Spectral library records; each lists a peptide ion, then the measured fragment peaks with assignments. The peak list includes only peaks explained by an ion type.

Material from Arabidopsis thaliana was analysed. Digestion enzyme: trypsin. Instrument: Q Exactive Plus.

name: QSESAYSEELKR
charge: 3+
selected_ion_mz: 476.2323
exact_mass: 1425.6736
masses: [102.06,136.08,175.12,199.07,381.21,416.30,462.74,485.20,541.78,545.34,674.38,761.42,924.47]
heights: [484,999,700,213,204,141,224,166,189,172,250,413,147]
annotation: ["Imm-E","Imm-Y","y1","b2-17","y6^2","y3","y7^2","b5-18","y9^2","y4","y5","y6","y7"]
Match confidence: 99%